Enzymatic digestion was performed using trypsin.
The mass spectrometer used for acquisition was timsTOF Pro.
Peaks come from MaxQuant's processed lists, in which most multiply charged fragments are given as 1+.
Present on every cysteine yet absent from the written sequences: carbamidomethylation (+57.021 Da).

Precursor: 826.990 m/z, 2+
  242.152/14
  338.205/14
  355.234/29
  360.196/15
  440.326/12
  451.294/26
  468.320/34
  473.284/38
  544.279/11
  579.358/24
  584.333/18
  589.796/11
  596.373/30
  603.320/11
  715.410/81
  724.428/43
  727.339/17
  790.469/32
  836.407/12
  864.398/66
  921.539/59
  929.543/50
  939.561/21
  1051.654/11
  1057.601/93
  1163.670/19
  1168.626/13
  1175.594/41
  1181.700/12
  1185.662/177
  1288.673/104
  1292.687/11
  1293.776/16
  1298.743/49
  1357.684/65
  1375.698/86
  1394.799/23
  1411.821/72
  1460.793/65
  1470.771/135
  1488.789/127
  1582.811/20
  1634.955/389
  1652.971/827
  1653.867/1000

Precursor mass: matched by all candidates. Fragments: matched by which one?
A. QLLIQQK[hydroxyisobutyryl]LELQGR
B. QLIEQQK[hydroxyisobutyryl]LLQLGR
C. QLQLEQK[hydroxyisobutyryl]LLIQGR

A (QLLIQQK[hydroxyisobutyryl]LELQGR).

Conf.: 0.90
Fragment annotation:
  1652.971 precursor
  1185.662 y9
  1057.601 y8
  715.410 y6
  1411.821 y11
  921.539 b7-NH3
  929.543 y7
  1298.743 y10
  724.428 b6
  473.284 y4
  468.320 b4
  596.373 b5
  355.234 b3
  451.294 b4-NH3
  579.358 b5-NH3
  1394.799 y11-NH3
  1163.670 b9-NH3
  584.333 y9-H2O^2
  1293.776 b10
  360.196 y3
  338.205 b3-NH3
  242.152 b2
  1168.626 y9-NH3
  440.326 a4
  1051.654 b8